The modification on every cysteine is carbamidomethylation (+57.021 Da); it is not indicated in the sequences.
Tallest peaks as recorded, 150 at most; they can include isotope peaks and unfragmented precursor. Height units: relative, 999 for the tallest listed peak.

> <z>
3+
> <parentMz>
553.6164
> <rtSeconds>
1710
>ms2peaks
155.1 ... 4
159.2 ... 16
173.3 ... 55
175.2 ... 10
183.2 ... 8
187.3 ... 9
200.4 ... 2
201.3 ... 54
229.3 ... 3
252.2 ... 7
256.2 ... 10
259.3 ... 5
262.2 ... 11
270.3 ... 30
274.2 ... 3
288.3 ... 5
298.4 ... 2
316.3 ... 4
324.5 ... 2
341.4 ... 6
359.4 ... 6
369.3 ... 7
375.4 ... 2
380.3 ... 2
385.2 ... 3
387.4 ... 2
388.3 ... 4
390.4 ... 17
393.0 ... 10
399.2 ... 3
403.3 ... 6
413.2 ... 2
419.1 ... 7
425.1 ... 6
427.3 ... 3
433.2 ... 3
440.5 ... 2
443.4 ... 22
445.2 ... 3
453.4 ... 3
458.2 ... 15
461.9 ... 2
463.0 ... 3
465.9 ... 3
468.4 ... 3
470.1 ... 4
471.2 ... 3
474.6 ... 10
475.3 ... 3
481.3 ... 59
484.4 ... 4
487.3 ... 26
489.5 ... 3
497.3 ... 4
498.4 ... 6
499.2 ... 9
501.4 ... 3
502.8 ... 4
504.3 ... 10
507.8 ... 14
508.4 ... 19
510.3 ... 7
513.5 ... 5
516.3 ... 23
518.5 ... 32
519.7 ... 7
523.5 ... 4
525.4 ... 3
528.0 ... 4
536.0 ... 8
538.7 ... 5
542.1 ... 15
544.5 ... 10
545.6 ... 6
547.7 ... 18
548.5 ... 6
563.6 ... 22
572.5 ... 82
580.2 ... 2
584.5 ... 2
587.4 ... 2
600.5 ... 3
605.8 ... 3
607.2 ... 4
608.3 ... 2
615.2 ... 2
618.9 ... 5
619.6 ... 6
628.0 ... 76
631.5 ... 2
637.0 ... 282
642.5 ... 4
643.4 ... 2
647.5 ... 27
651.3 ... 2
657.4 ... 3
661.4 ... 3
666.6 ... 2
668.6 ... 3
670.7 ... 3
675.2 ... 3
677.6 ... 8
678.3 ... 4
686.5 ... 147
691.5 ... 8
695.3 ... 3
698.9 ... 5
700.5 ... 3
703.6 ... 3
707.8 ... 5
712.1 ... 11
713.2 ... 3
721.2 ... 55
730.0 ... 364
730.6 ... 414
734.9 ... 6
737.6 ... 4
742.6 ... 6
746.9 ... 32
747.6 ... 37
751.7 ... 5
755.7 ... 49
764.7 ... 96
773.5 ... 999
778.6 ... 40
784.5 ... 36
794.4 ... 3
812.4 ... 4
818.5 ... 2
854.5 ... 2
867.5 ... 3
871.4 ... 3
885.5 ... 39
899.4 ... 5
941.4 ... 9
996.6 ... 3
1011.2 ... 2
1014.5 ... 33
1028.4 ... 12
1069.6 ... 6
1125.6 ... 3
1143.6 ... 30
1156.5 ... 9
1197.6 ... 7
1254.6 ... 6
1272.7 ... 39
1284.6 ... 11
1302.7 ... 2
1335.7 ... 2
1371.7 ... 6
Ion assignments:
ion	m/z
y13++	773.5
y12++	730.0
y10++	637.0
y11++	686.5
y13-H2O++	764.7
y9++	572.5
y10-H2O++	628.0
a2	173.3
b2	201.3
y7	885.5
y10	1272.7
y6	784.5
y8	1014.5
y4	518.5
y9	1143.6
b3-H2O	270.3
y5	647.5
y12+++	487.3
b5	516.3
y7++	443.4
y4 isotope	519.7
Putative IDs:
* ISSVEEETHEKKSR [0.99]
Chemical formula: C68H115N21O27; Monoisotopic mass: 1657.8271 Da; Precursor mass error: +0.1 ppm; Explained intensity: 65%; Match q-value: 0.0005; From protein: Myomesin-1 isoform X1 (MYOM1, A0ABM5GB75); Observed mass: 1657.827 Da

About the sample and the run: Source species: Pogona vitticeps. Enzyme: trypsin. Spectrometer: Orbitrap Fusion Lumos. Low-resolution MS/MS; allow 0.5 m/z on fragment masses.